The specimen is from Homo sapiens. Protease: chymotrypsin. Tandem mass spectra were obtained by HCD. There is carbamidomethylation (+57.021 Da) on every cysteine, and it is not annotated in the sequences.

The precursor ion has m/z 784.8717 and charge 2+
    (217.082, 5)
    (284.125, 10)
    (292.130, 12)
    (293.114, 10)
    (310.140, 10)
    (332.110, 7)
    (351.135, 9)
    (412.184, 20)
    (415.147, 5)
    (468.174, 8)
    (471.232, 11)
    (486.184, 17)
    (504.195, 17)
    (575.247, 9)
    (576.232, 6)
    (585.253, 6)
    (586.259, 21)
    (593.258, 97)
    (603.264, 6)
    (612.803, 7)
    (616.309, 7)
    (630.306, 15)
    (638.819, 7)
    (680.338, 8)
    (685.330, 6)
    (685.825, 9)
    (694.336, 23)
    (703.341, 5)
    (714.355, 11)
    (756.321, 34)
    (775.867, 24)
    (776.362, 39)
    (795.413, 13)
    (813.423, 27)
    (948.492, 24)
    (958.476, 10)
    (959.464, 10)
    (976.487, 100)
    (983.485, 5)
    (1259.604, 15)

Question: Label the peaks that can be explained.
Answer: 310.140 (y2 +QY), 593.258 (y5 +PGE), 756.321 (y6 +Y), 983.485 (y8 +KV), 471.232 (b4), 586.259 (b5 +D), 714.355 (b6 +K), 813.423 (b7 +V), 976.487 (b8 +Y), 1259.604 (b11 +PGE), 630.306 (b11++), 694.336 (b12++ +Q), 292.130 (y2-H2O), 293.114 (y2-NH3), 575.247 (y5-H2O), 576.232 (y5-NH3), 795.413 (b7-H2O), 958.476 (b8-H2O), 959.464 (b8-NH3), 685.330 (b12-H2O++), 685.825 (b12-NH3++), 948.492 (a8), 775.867 (parent-H2O++), 776.362 (parent-NH3++), 284.125 (PGE internal), 412.184 (PGEQ internal)

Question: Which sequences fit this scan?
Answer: QRADDKVYPGEQY
Confidence: secure

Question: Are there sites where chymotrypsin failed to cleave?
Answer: Zero.

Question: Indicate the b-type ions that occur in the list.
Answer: b4, b5, b6, b7, b8, b11 and b12.

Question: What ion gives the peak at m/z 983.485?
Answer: What appears at m/z 983.485 is y8, namely the last 8 residues (KVYPGEQY), charge 1+.

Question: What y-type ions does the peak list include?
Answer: y2, y5, y6 and y8.